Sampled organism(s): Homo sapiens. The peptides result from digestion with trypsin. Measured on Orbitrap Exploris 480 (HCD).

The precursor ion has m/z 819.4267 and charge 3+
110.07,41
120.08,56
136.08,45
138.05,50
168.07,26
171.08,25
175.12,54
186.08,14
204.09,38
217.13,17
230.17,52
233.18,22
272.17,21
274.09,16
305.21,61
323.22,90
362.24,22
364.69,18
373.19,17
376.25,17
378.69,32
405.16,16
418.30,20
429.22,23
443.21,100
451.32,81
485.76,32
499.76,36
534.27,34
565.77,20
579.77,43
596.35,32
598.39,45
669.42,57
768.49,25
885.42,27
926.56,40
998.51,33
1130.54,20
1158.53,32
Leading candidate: (+304.21)-GPHC(+57.02)EIC(+57.02)PFQGTVAFK(+304.21) - 99%
Modifications: a TMTpro tag on the N-terminus, carbamidomethylation on C4, carbamidomethylation on C7 and a TMTpro tag on K16; Chemical formula: C98[13C]14H172N24[15N]4O29S2; Calculated monoisotopic mass: 2455.2638 Da; Precursor error: -2.2 ppm; Intensity explained: 56%; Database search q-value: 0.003; Protein's organism: Homo sapiens; Measured neutral mass: 2455.258 Da; Termini: one end was not made by the enzyme
Matched peaks: y1 at 451.32, y2 at 598.39, y3 at 669.42, y4 at 768.49, y6 at 926.56, b1 at 362.24, b3 at 596.35, b4++ at 378.69, b5 at 885.42, b5++ at 443.21, b6 at 998.51, b6++ at 499.76, b7 at 1158.53, b7++ at 579.77, a7 at 1130.54, int. PFQ at 373.19, int. C(+57.02)PF at 405.16, immonium H at 110.07, immonium F at 120.08, intact tag at 305.21